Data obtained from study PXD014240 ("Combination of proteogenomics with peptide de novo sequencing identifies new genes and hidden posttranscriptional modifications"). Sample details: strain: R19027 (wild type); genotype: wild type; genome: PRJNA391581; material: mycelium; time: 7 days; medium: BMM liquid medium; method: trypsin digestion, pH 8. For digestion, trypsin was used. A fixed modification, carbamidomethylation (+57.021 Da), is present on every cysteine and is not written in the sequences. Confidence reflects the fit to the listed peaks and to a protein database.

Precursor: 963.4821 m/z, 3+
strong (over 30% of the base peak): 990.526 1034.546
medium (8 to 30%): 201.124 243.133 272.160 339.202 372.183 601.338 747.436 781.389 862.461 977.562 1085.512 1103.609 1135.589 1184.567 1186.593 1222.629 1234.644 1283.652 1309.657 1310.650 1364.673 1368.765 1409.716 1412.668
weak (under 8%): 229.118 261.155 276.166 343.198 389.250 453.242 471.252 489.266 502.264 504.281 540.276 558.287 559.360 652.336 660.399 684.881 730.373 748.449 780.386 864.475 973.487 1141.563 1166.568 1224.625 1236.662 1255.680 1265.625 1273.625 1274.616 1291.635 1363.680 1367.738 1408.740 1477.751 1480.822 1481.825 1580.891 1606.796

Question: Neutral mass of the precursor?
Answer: Taking the proton mass 1.00728 off the m/z and then multiplying by 3 gives 2887.424 Da.

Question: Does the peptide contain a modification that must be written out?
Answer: None.

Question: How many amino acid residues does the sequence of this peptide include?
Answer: Residue count: 27.

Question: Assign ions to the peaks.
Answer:
ion	m/z
y2+	261.155
y4+	489.266
y5+	652.336
y6+	780.386
y8+	990.526
y9+	1103.609
y10+	1234.644
y11+	1363.680
y23++	1273.625
b2+	201.124
b3+	272.160
b4+	343.198
b6+	471.252
b7+	558.287
b12+	1085.512
b13+	1184.567
b14+	1283.652
b15+	1412.668
y3-H2O+	372.183
y8-NH3+	973.487
y12-NH3++	730.373
b6-H2O+	453.242
b7-H2O+	540.276
b13-H2O+	1166.568
b14-H2O+	1265.625
internal-VE	229.118
internal-EI	243.133
internal-PLQ	339.202
internal-PLQY	502.264
internal-LQYV	504.281
internal-PLQYV	601.338

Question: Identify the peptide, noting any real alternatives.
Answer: TVAAGASPDSVEVVEIEMLPLQYVENK 0.90

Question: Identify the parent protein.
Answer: Hydantoinase (SMACR_01476, A0A8S8ZRW5), residues 514 to 540.

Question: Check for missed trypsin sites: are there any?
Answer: No, none.